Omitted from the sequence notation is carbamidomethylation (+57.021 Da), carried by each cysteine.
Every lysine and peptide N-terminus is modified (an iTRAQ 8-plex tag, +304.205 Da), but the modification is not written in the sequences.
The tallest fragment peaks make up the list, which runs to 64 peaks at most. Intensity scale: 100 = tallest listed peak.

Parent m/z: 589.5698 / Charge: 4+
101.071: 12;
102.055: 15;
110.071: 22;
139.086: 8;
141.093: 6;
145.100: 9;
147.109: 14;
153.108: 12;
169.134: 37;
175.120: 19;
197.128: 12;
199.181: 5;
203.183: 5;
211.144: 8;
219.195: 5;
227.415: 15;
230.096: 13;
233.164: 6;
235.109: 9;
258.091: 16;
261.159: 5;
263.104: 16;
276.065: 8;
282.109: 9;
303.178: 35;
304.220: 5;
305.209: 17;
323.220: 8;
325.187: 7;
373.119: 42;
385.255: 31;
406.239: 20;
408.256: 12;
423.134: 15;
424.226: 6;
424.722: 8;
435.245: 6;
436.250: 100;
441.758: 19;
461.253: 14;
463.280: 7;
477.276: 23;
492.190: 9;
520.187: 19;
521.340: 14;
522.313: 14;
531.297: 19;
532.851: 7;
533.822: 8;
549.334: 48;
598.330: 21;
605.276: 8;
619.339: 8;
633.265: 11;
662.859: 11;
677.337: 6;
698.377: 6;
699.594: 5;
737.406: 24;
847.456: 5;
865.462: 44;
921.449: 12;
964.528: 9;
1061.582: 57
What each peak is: 175.120 is y1 +R; 385.255 is y3 +PI; 522.313 is y4 +H; 737.406 is y6 +SQ; 865.462 is y7 +Q; 964.528 is y8 +V; 1061.582 is y9 +P; 531.297 is y9^2; 436.250 is b1 +M; 549.334 is b2 +I; 921.449 is b5 +PCD; 847.456 is y7-H2O; 424.226 is y7-H2O^2; 424.722 is y7-NH3^2; 408.256 is a1; 521.340 is a2; 169.134 is int. PV-CO; 197.128 is int. PV; 211.144 is int. IP; 230.096 is int. PC-CO; 233.164 is int. FL-CO; 235.109 is int. DF-CO; 258.091 is int. PC; 261.159 is int. FL; 263.104 is int. DF; 276.065 is int. CD; 325.187 is int. PVQ; 373.119 is int. PCD; 423.134 is int. CDF; 520.187 is int. PCDF; 633.265 is int. PCDFL; 677.337 is int. PVQSQH; 101.071 is imm Q; 110.071 is imm H; 305.209 is whole tag
Call: MIPCDFLIPVQSQHPIR
Est. probability: 0.99
Modified residues: only the fixed ones
Molecular formula: C99[13C]7H171N28[15N]O27S2
Calculated mass: 2354.2546 Da
Matched intensity: 68%
Backbone bonds with an ion: 10 of 16
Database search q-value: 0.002

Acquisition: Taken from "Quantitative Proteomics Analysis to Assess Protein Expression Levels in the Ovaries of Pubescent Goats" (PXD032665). Source organism: Capra hircus. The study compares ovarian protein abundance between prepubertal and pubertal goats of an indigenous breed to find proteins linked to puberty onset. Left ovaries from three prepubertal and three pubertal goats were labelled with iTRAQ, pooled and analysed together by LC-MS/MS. Conditions of this sample: strain: Anhui white goat; material: ovary; itraq mix: prepubertal and pubertal ovaries. Enzymatic digestion was performed using trypsin. Analysis was carried out on Q Exactive HF.